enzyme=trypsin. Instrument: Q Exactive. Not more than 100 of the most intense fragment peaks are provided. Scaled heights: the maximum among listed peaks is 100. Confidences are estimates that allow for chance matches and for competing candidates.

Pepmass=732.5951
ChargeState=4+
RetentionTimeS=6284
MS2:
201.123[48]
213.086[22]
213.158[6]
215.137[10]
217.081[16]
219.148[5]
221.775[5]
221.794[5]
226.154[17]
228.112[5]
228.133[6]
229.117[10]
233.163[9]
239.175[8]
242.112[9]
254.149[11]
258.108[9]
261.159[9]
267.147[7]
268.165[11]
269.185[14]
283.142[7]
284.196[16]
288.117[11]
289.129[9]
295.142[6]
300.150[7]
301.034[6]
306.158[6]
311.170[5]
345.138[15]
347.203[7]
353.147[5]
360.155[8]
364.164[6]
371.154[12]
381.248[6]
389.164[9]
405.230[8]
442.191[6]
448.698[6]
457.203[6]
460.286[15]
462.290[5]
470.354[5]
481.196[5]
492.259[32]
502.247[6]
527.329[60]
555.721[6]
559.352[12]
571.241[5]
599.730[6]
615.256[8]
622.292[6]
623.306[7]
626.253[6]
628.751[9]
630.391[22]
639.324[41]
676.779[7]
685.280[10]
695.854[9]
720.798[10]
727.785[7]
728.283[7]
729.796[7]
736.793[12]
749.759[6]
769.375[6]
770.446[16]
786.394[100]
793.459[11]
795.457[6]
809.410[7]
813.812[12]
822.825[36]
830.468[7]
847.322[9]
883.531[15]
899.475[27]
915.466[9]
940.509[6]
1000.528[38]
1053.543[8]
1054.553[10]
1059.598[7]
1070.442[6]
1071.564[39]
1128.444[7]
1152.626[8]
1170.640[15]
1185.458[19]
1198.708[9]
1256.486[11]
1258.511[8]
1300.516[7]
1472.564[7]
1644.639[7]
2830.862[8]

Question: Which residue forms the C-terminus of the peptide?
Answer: That is arginine (R).

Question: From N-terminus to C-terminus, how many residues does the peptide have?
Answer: Peptide length = 29 residues.

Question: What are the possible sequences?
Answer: ATSEAGSGHPSSC[Carbamidomethyl]ASAADIVATLFFSVMR, almost certain

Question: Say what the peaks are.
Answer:
| m/z | ion |
|---|---|
| 242.112 | b3-H2O |
| 258.108 | internal-EAG |
| 284.196 | internal-IVA |
| 288.117 | internal-SEA |
| 289.129 | y2-NH3 |
| 306.158 | y2 |
| 345.138 | internal-SEAG |
| 371.154 | b4-H2O |
| 389.164 | b4 |
| 405.230 | y3 |
| 442.191 | b5-H2O |
| 492.259 | y4 |
| 615.256 | b13++ |
| 622.292 | y5-NH3 |
| 639.324 | y5 |
| 685.280 | b15-H2O++ |
| 720.798 | b16-H2O++ |
| 729.796 | b16++ |
| 769.375 | y6-NH3 |
| 786.394 | y6 |
| 813.812 | b18-H2O++ |
| 822.825 | b18++ |
| 899.475 | y7 |
| 1000.528 | y8 |
| 1053.543 | y9-H2O |
| 1054.553 | y9-NH3 |
| 1071.564 | y9 |
| 1152.626 | y10-H2O |
| 1170.640 | y10 |
| 1300.516 | b14 |
| 1644.639 | b18 |
Apparently also in the isolation window: EVPDFPKPGILFYDITTLLKDPAALR/4 at m/z 733.15, with b2 229.117, y5 527.329, y7 770.446, y8 883.531, y11 1198.708